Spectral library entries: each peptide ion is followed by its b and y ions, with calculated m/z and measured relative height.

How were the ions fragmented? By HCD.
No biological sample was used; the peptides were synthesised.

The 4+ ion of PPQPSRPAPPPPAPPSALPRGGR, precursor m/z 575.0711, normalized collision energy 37
175.119 15 y1
195.113 15 b2
304.179 4 y9+++
323.171 10 b3
332.182 6 b6++
336.530 4 y10+++
380.709 5 b7++
416.227 29 b8++
424.911 16 y13+++
455.764 13 y9++
457.261 6 y14+++
464.754 25 b9++
489.612 8 y15+++
504.291 100 y10++
513.280 23 b10++
539.809 23 y11++
542.316 5 y5
561.806 8 b11++
588.336 69 y12++
610.333 6 b12++
626.687 24 y19+++
636.862 52 y13++
645.851 7 b13++
659.038 77 y20+++
685.389 22 y14++
701.724 37 y21+++
733.915 6 y15++
734.075 35 y22+++
831.447 11 b8
910.522 14 y9
928.500 9 b9
1007.574 14 y10
1175.664 5 y12

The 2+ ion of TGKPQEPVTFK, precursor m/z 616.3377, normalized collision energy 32
147.113 50 y1
159.076 4 b2
287.171 18 b3
294.181 28 y2
369.693 3 b7++
384.224 4 b4
395.229 22 y3
419.227 2 b8++
473.256 20 y8++
494.297 3 y4
512.283 3 b5
537.303 14 y9++
565.814 4 y10++
591.350 47 y5
641.325 13 b6
720.393 11 y6
837.446 8 b8
848.451 5 y7
938.494 5 b9
945.504 100 y8
1085.563 3 b10

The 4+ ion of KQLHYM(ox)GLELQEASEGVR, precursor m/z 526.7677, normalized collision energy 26
175.119 6 y1
274.145 6 y5++
274.187 1 y2
309.664 4 y6++
331.209 29 y3
370.245 1 b3
372.855 1 b9+++
374.185 1 y7++
409.205 1 b6++
410.550 2 b10+++
437.716 2 b7++
438.215 2 y8++
453.236 4 b11+++
460.251 19 y4
494.258 15 b8++
494.757 9 y9++
496.250 6 b12+++
507.304 3 b4
519.929 1 b13+++
547.283 81 y5
558.779 100 b9++
559.278 70 y10++
615.321 75 b10++
615.820 57 y11++
618.321 49 y6
679.350 43 b11++
743.872 23 b12++
747.363 49 y7
779.390 3 b13++
817.403 2 b6
875.422 2 y8
987.508 2 b8
988.481 2 y17++
988.506 2 y9
1116.551 5 b9
1117.548 3 y10
1229.635 2 b10
1230.632 1 y11

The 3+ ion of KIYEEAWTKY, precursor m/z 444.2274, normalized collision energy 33
182.081 100 y1
242.186 12 b2
310.176 88 y2
405.250 28 b3
411.224 74 y3
534.292 40 b4
597.303 58 y4
663.335 48 b5
668.340 13 y5
734.372 11 b6

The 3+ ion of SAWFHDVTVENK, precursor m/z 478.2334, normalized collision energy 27
131.081 72 y2++
147.113 4 y1
159.076 29 b2
245.137 1 y4++
261.156 14 y2
295.661 2 y5++
315.145 1 b5++
345.156 3 b3
372.659 1 b6++
390.198 7 y3
422.193 1 b7++
471.238 42 y8++
472.717 1 b8++
489.267 9 y4
492.224 1 b4
522.251 1 b9++
544.772 41 y9++
590.314 16 y5
637.812 100 y10++
673.330 18 y11++
689.383 6 y6
744.310 3 b6
804.410 15 y7
843.378 2 b7
941.469 13 y8
944.426 1 b8
1043.495 1 b9
1088.537 3 y9

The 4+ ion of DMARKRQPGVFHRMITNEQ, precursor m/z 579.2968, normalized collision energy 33
147.076 93 y1
247.075 2 b2
276.119 2 y2
379.708 5 b6++
443.737 6 b7++
474.213 1 b4
520.775 2 b9++
527.284 21 b13+++
570.309 11 b10++
571.627 6 y14+++
602.308 1 b5
608.659 17 b15+++
614.325 3 y15+++
637.819 1 y10++
642.342 26 b16+++
643.843 5 b11++
666.359 9 y16+++
680.356 100 b17+++
690.038 3 y17+++
712.372 5 b12++
723.370 94 b18+++
790.423 2 b13++

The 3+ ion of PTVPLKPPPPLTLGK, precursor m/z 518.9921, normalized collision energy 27
147.113 13 y1
199.108 21 b2
204.134 5 y2
298.176 17 b3
317.218 6 y3
363.231 7 y7++
367.234 15 b7++
395.229 7 b4
411.758 23 y8++
415.760 11 b8++
460.284 100 y9++
464.287 6 b9++
508.313 10 b5
524.332 14 y10++
628.403 13 y6
629.400 79 y12++
678.934 23 y13++
725.456 22 y7
729.458 18 y14++
822.508 28 y8
919.561 50 y9

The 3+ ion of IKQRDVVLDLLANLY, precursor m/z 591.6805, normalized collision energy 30
182.081 79 y1
242.186 1 b2
295.165 19 y2
321.190 1 b5++
370.724 1 b6++
409.208 1 y3
420.259 5 b7++
476.801 6 b8++
534.314 24 b9++
590.856 87 b10++
641.373 3 b5
647.398 80 b11++
682.917 72 b12++
739.938 100 b13++
740.441 75 b6
796.480 27 b14++
839.510 4 b7
952.594 4 b8
1067.621 5 b9
1180.705 5 b10
1293.789 1 b11
1364.826 1 b12
1478.869 1 b13

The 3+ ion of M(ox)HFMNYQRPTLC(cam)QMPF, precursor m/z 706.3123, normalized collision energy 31
166.086 2 y1
263.139 100 y2
285.102 15 b2
394.180 3 y3
432.170 9 b3
562.742 1 b8++
563.211 2 b4
661.792 4 b10++
718.334 6 b11++
798.349 7 b12++
862.379 11 b13++
896.400 2 y7
927.899 2 b14++
1124.476 2 b8
1440.676 3 y11

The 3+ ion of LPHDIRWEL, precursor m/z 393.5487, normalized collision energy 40
132.102 49 y1
211.144 6 b2
463.230 4 b4
484.751 28 y7++
603.325 53 y4
716.409 100 y5
831.436 89 y6
968.495 19 y7